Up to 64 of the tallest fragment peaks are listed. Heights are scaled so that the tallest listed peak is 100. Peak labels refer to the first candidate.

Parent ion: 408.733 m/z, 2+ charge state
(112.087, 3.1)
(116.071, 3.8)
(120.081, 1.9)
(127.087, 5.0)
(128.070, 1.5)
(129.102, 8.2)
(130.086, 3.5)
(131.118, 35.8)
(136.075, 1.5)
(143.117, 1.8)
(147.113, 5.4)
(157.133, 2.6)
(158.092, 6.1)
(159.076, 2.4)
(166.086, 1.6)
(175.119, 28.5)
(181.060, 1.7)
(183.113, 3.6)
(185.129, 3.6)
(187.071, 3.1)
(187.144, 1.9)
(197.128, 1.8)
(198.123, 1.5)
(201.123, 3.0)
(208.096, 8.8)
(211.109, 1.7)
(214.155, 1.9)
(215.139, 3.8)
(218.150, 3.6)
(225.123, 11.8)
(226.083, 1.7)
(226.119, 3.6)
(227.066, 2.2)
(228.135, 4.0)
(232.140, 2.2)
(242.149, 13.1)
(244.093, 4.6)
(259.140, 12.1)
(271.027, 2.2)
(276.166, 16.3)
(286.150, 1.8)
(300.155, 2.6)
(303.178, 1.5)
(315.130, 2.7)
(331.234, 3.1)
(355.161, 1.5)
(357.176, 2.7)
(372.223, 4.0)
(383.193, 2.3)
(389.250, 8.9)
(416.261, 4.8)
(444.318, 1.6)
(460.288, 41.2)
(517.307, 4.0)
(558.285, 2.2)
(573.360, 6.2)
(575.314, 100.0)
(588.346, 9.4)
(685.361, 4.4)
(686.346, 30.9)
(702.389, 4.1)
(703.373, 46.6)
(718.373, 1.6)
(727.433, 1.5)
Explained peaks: y5 575.314, y6 703.373, y4 460.288, y6-17 686.346, y1 175.119, y2 276.166, b2 242.149, y2-17 259.140, b2-17 225.123, y3 389.250, y1-17 158.092, int QD 244.093, y6-18 685.361, y3-17 372.223, int LT 215.139, int AL 185.129, int DA 187.071, immonium R-17 112.087, b3 357.176, int QDA 315.130, int AL-28 157.133, int DAL 300.155, int DA-28 159.076, y5-17 558.285, a2 214.155, int LT-28 187.144, int LT-18 197.128
First choice: IQDALTR
Confidence: very high
Alternatives: none
PTMs: none
Monoisotopic mass: 815.4501 Da
Backbone bonds with an ion: 6 of 6
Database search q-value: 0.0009
Protein: Band 7 protein (SEA0027, Q54704)
Residues: 249-255
Taxon: Synechococcus elongatus
Observed mass: 815.451 Da
Residues the ladder does not order: none

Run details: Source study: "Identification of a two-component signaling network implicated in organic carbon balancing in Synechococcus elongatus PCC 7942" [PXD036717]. The sample was prepared from Synechococcus elongatus PCC 7942 = FACHB-805. Experimental condition: strain: PCC 7942; material: cells; genotype: sucrose export strain (CscB-SPS); extract: streptavidin-enriched biotinylated proteins; comparison: ManS-APEX2 bait versus parent strain without fusion. Peptides were produced with trypsin as the protease. Tandem mass spectra were obtained on Q Exactive. Charge deconvolution was applied to those fragments whose charge was readable.